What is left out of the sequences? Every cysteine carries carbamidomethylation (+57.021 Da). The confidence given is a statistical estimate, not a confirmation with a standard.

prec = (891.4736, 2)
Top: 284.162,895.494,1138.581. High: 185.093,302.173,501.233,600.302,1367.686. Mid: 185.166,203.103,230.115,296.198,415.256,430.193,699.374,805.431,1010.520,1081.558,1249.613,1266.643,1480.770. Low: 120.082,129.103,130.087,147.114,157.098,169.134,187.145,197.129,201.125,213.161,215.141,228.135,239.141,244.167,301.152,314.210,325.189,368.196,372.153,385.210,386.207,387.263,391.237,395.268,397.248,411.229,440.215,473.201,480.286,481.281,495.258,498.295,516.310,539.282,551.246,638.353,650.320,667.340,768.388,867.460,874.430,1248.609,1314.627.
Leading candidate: TTVITQGADPVVVAED[Dehydrated]GK
Probability: 80%
Other possibilities: TTVITQGADPVVVAE[Dehydrated]DGK (prob. 10%)
Same sequence; the site is what is uncertain.
Neutral mass: 1780.933 Da
Annotated peaks (first sequence): 129.103 y_1-H2O | 130.087 y_1-NH3 | 147.114 y_1 | 169.134 internal PV-CO | 185.093 b_2-H2O | 185.166 internal VI-CO | 187.145 internal IT-CO | 197.129 internal PV | 201.125 internal TV | 203.103 b_2 | 213.161 internal VI | 215.141 internal IT | 230.115 internal TQ | 284.162 b_3-H2O | 296.198 internal PVV | 301.152 y_3 | 302.173 b_3 | 314.210 internal TVI | 372.153 internal QGAD | 387.263 a_4 | 395.268 internal PVVV | 397.248 b_4-H2O | 411.229 internal DPVV | 415.256 b_4 | 430.193 y_4 | 498.295 b_5-H2O | 501.233 y_5 | 516.310 b_5 | 600.302 y_6 | 699.374 y_7 | 895.494 y_9 | 1010.520 y_10 | 1081.558 y_11 | 1138.581 y_12 | 1249.613 y_13-NH3 | 1266.643 y_13 | 1367.686 y_14 | 1480.770 y_15

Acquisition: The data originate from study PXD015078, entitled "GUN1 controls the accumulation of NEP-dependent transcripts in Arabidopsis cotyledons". organism=Arabidopsis thaliana. Sample details: strain: Col-0; genotype: wild type; material: seedlings (cotyledons); treatment: lincomycin; time: 6 days after sowing; extract: soluble protein fraction. The proteins underwent trypsin digestion. Acquisition instrument: Q Exactive.